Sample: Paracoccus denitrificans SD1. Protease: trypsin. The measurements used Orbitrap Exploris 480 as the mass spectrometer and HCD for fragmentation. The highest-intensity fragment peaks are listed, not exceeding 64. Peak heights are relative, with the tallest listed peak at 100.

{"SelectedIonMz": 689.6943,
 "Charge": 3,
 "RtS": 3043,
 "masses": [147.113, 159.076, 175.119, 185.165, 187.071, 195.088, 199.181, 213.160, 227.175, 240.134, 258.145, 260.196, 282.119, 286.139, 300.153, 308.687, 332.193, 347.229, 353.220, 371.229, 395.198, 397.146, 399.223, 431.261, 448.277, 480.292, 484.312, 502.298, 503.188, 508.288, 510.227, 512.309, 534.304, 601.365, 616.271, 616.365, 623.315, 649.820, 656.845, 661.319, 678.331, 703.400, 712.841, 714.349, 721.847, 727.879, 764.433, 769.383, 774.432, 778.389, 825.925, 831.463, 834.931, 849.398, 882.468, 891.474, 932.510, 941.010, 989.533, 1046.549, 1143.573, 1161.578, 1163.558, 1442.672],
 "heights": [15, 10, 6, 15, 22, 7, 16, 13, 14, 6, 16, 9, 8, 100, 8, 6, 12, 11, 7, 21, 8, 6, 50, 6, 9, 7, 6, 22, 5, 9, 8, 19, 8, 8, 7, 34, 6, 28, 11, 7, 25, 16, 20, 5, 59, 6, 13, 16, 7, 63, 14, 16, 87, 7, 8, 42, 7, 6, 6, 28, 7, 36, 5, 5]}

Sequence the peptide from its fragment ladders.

The uncharged mass of the precursor at m/z 689.6943 (3+) is 2066.061 Da.

y fragments, read from the C-terminus, starting with one water and one proton (19.018):
y1 147.113: +128.095 = K
y2 260.196: +113.083 = L/I
y3 347.229: +87.033 = S
y4 448.277: +101.048 = T
y6 616.365: +168.088 = possibly A + P (order not shown)
y7 703.400: +87.035 = S
y8 774.432: +71.032 = A
y9 831.463: +57.031 = G
y10 932.510: +101.047 = T
y11 989.533: +57.023 = G
y12 1046.549: +57.016 = G
y13 1161.578: +115.029 = a mass that would fit D
The whole peptide (MH+) lies 905.49 above the last y ion, matching a gap of unknown composition

b ladder as read from the N-terminus, with a proton (1.007) as the base:
b? 187.071: +186.064 = possibly W, or A + D, or E + G (order not shown)
b? 286.139: +99.068 = V
b? 399.223: +113.084 = L/I
b? 512.309: +113.086 = L/I

Joining the ladders at b 512.309 and y 1161.578: 394.19 = a gap of unknown composition

That gives <186.064>VLL<394.19><115.029>GGTGAS<168.088>TSLK; these steps do not settle the rest. Mass does not tell L from I, so L stands for either.

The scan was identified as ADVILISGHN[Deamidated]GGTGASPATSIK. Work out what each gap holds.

186.064: AD, 186.064 by calculation
394.19: ISGH, 394.196 by calculation
115.029: N[Deamidated], 115.027 by calculation
168.088: PA, 168.090 by calculation
Whole peptide: calculated 2066.064 Da, measured 2066.061.

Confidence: 0.99
What each peak is:
147.113: y1
159.076: a2
185.165: int VI-CO
187.071: b2
195.088: int GH
199.181: int IL-CO
213.160: int VI
227.175: int IL
258.145: a3
260.196: y2
282.119: int SGH
286.139: b3
308.687: y6++
347.229: y3
371.229: a4
397.146: int SGHN[Deamidated]
399.223: b4
448.277: y4
484.312: a5
512.309: b5
616.365: y6
649.820: y14++
678.331: y15++
703.400: y7
712.841: y16-H2O++
721.847: y16++
769.383: y17-H2O++
774.432: y8
778.389: y17++
825.925: y18-H2O++
831.463: y9
834.931: y18++
882.468: y19-H2O++
891.474: y19++
932.510: y10
941.010: y20++
989.533: y11
1046.549: y12
1143.573: y13-H2O
1161.578: y13